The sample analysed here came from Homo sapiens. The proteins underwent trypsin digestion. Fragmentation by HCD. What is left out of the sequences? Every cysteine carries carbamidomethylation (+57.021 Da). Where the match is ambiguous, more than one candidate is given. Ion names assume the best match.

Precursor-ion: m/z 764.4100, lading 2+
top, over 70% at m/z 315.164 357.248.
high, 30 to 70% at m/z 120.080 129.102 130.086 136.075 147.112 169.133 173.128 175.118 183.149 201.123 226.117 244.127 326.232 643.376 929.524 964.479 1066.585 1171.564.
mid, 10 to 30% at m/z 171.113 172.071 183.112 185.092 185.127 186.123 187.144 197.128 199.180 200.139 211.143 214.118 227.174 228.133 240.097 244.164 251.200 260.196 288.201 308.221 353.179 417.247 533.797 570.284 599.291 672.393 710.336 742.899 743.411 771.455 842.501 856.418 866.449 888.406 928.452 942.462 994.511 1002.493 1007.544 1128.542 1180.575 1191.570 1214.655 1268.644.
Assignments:
- 147.112: y1 +K
- 260.196: y2 +I
- 357.248: y3 +P
- 672.393: y6 +SLD
- 771.455: y7 +V
- 842.501: y8 +A
- 929.524: y9 +S
- 1066.585: y10 +H
- 533.797: y10^2
- 244.127: b2 +[Carbamyl]-SI
- 315.164: b3 +A
- 599.291: b5 +FH
- 856.418: b8 +SAV
- 1171.564: b11 +SLD
- 129.102: y1-H2O
- 130.086: y1-NH3
- 226.117: b2-H2O
- 171.113: int AV
- 173.128: int SL-CO
- 183.112: int SL-H2O
- 183.149: int PI-CO
- 185.127: int IA
- 201.123: int SL
- 211.143: int PI
- 120.080: imm. F
Best hit: [Carbamyl]-SIAFHSAVSLDPIK
P(correct): 99%
Modifications: carbamylation on the N-terminus
Mass error: -2.5 ppm
Protein match: Serine-threonine kinase receptor-associated protein (STRAP, Q9Y3F4)
Observed mass: 1526.805 Da